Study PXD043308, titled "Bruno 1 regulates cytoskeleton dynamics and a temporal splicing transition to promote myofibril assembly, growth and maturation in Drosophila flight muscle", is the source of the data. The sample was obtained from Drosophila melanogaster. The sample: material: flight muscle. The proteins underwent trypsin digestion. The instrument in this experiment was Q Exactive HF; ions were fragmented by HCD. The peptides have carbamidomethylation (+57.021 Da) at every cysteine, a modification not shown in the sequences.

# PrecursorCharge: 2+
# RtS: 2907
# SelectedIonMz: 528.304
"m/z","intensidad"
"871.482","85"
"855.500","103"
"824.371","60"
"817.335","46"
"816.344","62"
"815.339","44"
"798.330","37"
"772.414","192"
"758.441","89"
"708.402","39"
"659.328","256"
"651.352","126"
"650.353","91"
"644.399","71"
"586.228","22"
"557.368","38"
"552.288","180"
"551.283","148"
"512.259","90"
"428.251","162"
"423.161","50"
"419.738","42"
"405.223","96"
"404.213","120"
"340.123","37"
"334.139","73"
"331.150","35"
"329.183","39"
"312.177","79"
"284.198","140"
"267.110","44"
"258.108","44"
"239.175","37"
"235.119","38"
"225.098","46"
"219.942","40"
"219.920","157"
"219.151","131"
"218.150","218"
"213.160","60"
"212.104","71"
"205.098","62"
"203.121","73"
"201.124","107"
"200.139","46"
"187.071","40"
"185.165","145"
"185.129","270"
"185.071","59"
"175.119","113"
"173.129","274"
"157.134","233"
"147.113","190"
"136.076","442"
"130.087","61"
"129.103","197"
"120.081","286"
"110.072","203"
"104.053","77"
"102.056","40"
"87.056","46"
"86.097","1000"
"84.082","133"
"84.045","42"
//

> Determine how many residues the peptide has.
Number of residues: 9.

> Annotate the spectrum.
y_1 +R = 175.119, y_2 +H = 312.177, y_4 +AE = 512.259, y_5 +F = 659.328, y_6 +I = 772.414, y_7 +V = 871.482, b_2 +AL = 185.129, b_3 +V = 284.198, a_2 = 157.134, imm E-H2O = 84.045, imm L/I = 86.097, imm E = 102.056, imm H = 110.072, imm F = 120.081

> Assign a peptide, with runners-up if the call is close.
#1 ALVIFAEHR, 99%